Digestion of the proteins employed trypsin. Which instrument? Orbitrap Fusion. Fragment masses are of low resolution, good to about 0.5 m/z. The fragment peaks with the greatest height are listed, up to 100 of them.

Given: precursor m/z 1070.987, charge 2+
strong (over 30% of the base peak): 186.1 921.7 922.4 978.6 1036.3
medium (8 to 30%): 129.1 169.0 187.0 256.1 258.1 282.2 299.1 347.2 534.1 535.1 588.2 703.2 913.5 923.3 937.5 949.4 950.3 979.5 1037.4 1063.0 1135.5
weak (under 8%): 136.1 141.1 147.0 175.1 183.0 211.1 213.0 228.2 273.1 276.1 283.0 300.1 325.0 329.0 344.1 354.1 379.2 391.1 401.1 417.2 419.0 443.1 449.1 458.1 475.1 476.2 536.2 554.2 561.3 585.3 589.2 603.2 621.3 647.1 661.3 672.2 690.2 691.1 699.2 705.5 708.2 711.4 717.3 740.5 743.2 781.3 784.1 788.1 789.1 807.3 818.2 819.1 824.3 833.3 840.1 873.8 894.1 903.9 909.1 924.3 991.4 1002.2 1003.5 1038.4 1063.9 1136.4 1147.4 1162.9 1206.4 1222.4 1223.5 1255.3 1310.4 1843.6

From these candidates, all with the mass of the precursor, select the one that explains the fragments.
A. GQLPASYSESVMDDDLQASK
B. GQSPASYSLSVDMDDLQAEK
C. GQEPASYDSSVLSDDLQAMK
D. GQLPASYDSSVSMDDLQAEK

Answer: D (GQLPASYDSSVSMDDLQAEK).

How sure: 99%
Assigned peaks: 129.1 y_1-H2O+, 136.1 immonium Y, 147.0 y_1+, 169.0 b_2-NH3+, 186.1 b_2+, 258.1 y_2-H2O+, 276.1 y_2+, 282.2 b_3-NH3+, 299.1 b_3+, 347.2 y_3+, 379.2 b_4-NH3+, 449.1 b_5-H2O+, 458.1 y_4-NH3+, 475.1 y_4+, 554.2 b_6+, 588.2 y_5+, 589.2 y_5+ 13C, 699.2 b_7-H2O+, 703.2 y_6+, 717.3 b_7+, 818.2 y_7+, 922.4 y_17++, 949.4 y_8+, 978.6 y_18++, 1036.3 y_9+, 1037.4 y_9+ 13C, 1135.5 y_10+, 1136.4 y_10+ 13C, 1222.4 y_11+